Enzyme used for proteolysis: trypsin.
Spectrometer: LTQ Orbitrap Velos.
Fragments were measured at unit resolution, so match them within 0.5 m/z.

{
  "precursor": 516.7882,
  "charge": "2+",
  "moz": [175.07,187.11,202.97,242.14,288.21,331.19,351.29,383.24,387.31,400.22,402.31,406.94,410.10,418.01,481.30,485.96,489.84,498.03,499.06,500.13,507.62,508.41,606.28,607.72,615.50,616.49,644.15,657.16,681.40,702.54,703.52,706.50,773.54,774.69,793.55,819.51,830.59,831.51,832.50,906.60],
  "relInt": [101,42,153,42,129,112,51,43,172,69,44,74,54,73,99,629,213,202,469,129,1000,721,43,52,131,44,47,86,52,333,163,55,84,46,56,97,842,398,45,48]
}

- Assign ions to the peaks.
  y2 +LR (288.21), y3 +V (387.31), y5 +VE (615.50), y6 +S (702.54), y7 +A (773.54), y8 +G (830.59), b2 +TT (202.97), b4 +GA (331.19), b3-H2O (242.14), b5-H2O (400.22), y1 or a2 (175.07), parent-H2O 2+ (507.62), y5 isotope (616.49), y6 isotope (703.52), y7 isotope (774.69), y8 isotope (831.51)

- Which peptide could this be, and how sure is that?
  TTGASVEVLR, very strong

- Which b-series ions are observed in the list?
  b2 and b4.

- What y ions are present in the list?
  y2, y3, y5, y6, y7 and y8.

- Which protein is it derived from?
  Rhodanese domain-containing protein (POPTR_013G128300, A0A2K1Y503, Populus trichocarpa), residues 271 to 280; number of other genes with the same peptide: 3.

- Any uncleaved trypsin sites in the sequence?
  Missed sites: 0.